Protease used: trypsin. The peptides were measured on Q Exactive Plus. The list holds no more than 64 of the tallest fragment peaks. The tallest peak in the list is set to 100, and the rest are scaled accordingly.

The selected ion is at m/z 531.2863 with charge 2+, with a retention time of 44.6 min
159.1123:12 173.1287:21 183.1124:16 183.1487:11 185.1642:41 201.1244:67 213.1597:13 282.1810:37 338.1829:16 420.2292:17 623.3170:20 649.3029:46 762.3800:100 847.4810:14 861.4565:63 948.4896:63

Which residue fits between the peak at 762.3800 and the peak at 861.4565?
Observed difference: 99.0765. Matching residue: valine (V). Residue mass: 99.0684.

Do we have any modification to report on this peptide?
Yes; carbamidomethylation on C7.

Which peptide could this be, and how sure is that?
  ISVLNDC(cam)LK - 99%

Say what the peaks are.
173.1287 is a2 | 183.1124 is b2-H2O | 185.1642 is int. VL-CO | 201.1244 is b2 | 213.1597 is int. VL | 282.1810 is b3-H2O | 420.2292 is y3 | 649.3029 is y5 | 762.3800 is y6 | 861.4565 is y7 | 948.4896 is y8